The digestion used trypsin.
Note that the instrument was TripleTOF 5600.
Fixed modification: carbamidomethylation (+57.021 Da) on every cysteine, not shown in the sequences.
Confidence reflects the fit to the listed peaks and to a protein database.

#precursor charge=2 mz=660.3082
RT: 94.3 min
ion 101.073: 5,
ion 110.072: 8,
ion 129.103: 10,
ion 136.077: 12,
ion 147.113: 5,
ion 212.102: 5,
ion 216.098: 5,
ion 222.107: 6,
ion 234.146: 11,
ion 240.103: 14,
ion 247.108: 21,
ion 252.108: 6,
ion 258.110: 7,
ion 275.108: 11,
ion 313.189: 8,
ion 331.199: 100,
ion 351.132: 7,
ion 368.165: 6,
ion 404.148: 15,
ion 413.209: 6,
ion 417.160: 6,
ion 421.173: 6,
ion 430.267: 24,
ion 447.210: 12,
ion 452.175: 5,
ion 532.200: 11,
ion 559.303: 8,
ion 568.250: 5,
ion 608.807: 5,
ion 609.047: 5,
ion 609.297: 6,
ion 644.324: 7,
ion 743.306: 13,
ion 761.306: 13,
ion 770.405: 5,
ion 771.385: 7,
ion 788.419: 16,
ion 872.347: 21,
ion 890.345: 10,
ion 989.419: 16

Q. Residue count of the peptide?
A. Peptide length = 11 residues.

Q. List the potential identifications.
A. {"(-17.03)-QYEQQTEVPSK": "almost certain, 99%"}

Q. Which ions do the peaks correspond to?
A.
immonium Q: 101.073
y1-H2O: 129.103
immonium Y: 136.077
y1: 147.113
y2: 234.146
a2: 247.108
internal EQ: 258.110
b2: 275.108
y3-H2O: 313.189
y3: 331.199
b3: 404.148
internal YEQ: 421.173
y4: 430.267
b4: 532.200
y5: 559.303
b6-H2O: 743.306
b6: 761.306
y7-H2O: 770.405
y7-NH3: 771.385
y7: 788.419
b7-H2O: 872.347
b7: 890.345
b8: 989.419

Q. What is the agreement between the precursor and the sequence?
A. The mass error is -1.7 ppm, as the calculated m/z is 660.3093.

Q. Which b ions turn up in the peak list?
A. b2, b3, b4, b6, b7 and b8.

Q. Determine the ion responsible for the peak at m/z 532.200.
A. That peak, m/z 532.200, is b4: the first 4 residues (QYEQ), charge 1+.